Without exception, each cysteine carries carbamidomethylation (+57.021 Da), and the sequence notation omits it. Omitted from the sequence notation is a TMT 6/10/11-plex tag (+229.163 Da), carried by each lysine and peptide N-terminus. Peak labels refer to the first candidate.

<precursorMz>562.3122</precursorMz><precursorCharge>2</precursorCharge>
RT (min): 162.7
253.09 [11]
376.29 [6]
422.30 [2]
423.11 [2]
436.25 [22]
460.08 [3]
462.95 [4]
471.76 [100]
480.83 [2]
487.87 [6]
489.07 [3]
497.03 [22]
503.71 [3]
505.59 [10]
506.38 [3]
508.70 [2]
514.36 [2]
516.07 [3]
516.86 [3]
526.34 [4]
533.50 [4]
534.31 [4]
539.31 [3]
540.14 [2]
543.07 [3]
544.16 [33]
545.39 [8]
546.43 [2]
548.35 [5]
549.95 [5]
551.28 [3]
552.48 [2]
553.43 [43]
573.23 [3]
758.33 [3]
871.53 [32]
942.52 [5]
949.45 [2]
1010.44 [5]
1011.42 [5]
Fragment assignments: y(2) 253.09, y(4) 423.11, y(5) 551.28, b(2) 460.08, b(3) 573.23, b(5) 758.33, b(6) 871.53, b(7) 942.52, y(5)-NH3 534.31, prec-H2O^2 553.43
Suggested sequence: ETLQGLAY
Confidence: 99%
Molecular formula: C48[13C]4H83N10[15N]O16
Mass error: -2.3 ppm
Intensity explained: 28%
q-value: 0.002
Protein match: Mitogen-activated protein kinase kinase kinase kinase (Map4k5, A0A8I6AJ75)
Termini: one end was not made by the enzyme
Order taken from the database: E1-T2

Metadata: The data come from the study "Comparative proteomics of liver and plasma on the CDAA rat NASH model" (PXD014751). Biological source: Rattus norvegicus. Protease used: trypsin. MS/MS on Orbitrap Fusion Lumos, fragmentation by CID. Fragment masses are of low resolution, good to about 0.5 m/z.